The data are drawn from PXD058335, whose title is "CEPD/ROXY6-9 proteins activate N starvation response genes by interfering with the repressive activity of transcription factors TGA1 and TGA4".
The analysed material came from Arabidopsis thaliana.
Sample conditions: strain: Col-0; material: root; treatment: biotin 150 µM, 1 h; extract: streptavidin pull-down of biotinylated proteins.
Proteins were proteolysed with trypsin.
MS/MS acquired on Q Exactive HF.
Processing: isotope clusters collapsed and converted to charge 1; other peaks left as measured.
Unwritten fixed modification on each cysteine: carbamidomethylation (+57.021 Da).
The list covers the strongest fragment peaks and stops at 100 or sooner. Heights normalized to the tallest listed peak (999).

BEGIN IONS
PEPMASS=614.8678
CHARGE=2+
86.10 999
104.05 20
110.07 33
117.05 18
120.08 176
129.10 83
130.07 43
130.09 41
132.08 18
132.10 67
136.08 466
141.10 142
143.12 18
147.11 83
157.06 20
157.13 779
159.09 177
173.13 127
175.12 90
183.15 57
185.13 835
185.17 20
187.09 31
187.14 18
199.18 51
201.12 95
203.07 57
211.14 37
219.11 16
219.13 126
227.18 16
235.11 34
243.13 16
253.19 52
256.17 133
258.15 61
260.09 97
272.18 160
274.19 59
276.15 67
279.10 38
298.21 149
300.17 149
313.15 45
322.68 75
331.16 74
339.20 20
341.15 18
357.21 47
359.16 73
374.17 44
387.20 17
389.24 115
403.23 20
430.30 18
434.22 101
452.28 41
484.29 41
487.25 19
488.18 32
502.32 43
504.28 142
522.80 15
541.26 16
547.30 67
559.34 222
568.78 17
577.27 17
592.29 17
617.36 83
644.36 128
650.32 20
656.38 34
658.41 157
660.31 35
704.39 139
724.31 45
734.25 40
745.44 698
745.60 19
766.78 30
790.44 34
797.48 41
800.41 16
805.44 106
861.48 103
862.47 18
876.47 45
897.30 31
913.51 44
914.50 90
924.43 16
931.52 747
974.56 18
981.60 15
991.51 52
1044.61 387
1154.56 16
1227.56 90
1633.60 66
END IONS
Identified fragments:
y1: 147.11
y2: 276.15
y3: 389.24
y4: 502.32
y5: 559.34
y6: 658.41
y7: 745.44
y8: 931.52
y9: 1044.61
y9++: 522.80
b2: 185.13
b3: 298.21
b4: 484.29
y1-H2O: 129.10
y1-NH3: 130.09
y2-H2O: 258.15
y8-H2O: 913.51
y8-NH3: 914.50
a2: 157.13
int. II-CO: 199.18
int. II: 227.18
int. LE: 243.13
int. IW-CO: 272.18
int. IW: 300.17
int. SVGL: 357.21
int. IWS: 387.20
immonium L/I: 86.10
immonium W: 159.09
Proposed peptides:
* AIIWSVGLLEK (confident)
PTMs: none; Chemical formula: C59H97N13O15; Precursor error: -1.4 ppm; Matched intensity: 60%; Bond coverage: 9 of 10; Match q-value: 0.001; Neutral mass: 1227.721 Da; Order taken from the database: A1-I2